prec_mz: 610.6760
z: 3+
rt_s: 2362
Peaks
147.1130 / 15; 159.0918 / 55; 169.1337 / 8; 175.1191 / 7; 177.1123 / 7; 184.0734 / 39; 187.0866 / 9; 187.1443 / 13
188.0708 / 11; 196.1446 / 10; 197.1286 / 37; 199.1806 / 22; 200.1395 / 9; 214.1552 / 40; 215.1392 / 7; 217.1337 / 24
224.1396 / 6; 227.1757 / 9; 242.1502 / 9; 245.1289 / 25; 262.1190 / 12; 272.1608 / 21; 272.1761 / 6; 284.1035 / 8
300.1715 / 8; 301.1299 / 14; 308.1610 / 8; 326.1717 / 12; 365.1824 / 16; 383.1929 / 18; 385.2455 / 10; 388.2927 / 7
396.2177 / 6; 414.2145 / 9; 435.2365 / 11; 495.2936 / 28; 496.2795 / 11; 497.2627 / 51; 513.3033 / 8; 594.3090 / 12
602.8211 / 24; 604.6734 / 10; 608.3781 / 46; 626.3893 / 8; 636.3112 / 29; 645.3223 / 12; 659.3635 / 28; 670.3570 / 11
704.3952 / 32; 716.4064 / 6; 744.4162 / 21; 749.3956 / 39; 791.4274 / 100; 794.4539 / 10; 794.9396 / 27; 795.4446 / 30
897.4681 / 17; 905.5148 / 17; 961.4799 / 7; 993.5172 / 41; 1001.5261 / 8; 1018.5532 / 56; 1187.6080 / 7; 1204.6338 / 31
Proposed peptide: QITGLLWNLSSNDKLK - 0.99
Modifications: none
Formula: C82H136N22O25
Error: +0.8 ppm
Bond coverage: 9 of 15
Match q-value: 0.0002
Neutral mass: 1829.006 Da
Order not fixed by the main ion series: Q1-I2, G4-L5, N8-L9, S11-D13, K14-L15
Peaks accounted for: y1 (147.1130) | y3 (388.2927) | y6 (704.3952) | y7 (791.4274) | y7++ (396.2177) | y9 (1018.5532) | y10 (1204.6338) | y10++ (602.8211) | y11++ (659.3635) | y13++ (744.4162) | y14++ (794.9396) | b2 (242.1502) | b5 (513.3033) | b6 (626.3893) | y9-NH3 (1001.5261) | y10-NH3 (1187.6080) | y10-NH3++ (594.3090) | b2-H2O (224.1396) | b3-NH3 (326.1717) | b4-NH3 (383.1929) | b5-H2O (495.2936) | b5-NH3 (496.2795) | b6-H2O (608.3781) | b7-H2O (794.4539) | b7-NH3 (795.4446) | a2 (214.1552) | prec-H2O+++ (604.6734) | internal IT-CO (187.1443) | internal IT-H2O (197.1286) | internal LL-CO (199.1806) | internal IT (215.1392) | internal LL (227.1757) | internal ITG (272.1608) | internal LW-CO (272.1761) | internal LW (300.1715) | internal WN (301.1299) | internal ITGL (385.2455) | internal LWN (414.2145) | imm. W (159.0918)

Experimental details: Source species: Homo sapiens. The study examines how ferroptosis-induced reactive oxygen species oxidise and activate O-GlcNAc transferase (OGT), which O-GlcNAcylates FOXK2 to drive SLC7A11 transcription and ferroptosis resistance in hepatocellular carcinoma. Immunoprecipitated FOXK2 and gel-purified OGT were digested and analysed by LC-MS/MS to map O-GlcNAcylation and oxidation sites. The sample: material: gel band of OGT protein; extract: SDS-PAGE in-gel trypsin digest. Proteins were digested with trypsin. How were the spectra acquired? On Orbitrap Fusion Lumos, using HCD.